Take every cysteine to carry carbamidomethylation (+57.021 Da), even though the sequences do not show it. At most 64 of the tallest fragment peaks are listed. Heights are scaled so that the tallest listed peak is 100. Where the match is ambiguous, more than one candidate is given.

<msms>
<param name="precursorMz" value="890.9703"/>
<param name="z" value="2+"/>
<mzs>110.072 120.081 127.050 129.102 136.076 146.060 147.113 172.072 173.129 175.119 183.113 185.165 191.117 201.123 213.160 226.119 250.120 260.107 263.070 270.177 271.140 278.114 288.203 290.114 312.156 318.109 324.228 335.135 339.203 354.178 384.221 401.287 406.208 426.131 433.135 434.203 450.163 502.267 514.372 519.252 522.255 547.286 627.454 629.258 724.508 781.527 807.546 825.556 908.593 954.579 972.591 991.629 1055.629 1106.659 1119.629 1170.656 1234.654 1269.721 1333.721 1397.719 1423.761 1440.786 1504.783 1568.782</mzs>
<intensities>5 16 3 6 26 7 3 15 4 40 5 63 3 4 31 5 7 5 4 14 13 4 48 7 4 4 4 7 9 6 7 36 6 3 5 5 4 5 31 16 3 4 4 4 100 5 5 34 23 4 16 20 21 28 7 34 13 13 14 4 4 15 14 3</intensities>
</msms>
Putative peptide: IVGNYDM[Oxidation]M[Oxidation]TPILIIR
Conf.: confident
PTMs: oxidation on M7 and oxidation on M8 | Formula: C79H133N19O23S2 | Intensity explained: 73% | Measured neutral mass: 1779.926 Da
Fragment assignments: 724.51 (y6), 185.17 (a2), 288.20 (y2), 175.12 (y1), 401.29 (y3), 825.56 (y7), 1170.66 (y10-CH4SO), 213.16 (b2), 514.37 (y4), 136.08 (imm. Y), 908.59 (y8-CH4SO), 1055.63 (y9-CH4SO), 972.59 (y8), 172.07 (int GN), 1504.78 (y13-CH4SO), 1333.72 (y11-CH4SO), 271.14 (int VGN), 1234.65 (y10), 1119.63 (y9), 335.14 (int GNY), 250.12 (int NY-CO), 384.22 (b4), 807.55 (y7-H2O), 434.20 (int VGNY), 263.07 (int DM[Oxidation]), 324.23 (int PIL), 954.58 (y8-H2O), 278.11 (int NY), 1397.72 (y11), 627.45 (y5), 450.16 (int GNYD), 547.29 (b5), 1568.78 (y13), 426.13 (int YDM[Oxidation])

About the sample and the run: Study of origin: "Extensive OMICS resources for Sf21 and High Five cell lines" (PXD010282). The study covers Spodoptera frugiperda and Trichoplusia ni. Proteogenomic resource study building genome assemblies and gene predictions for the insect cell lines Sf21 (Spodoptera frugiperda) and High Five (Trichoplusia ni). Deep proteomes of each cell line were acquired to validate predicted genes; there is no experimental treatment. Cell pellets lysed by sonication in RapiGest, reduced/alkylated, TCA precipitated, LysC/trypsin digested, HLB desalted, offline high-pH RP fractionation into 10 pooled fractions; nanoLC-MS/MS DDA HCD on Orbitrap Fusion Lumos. The sample: strain: Sf21; material: cells; extract: tryptic peptides, high pH reversed-phase prefractionated; method: MaxQuant Andromeda peak list, HCD FTMS. The proteins were cleaved with trypsin. These are deconvoluted peaks, so an ion of higher charge, the precursor included, can appear at its 1+ m/z.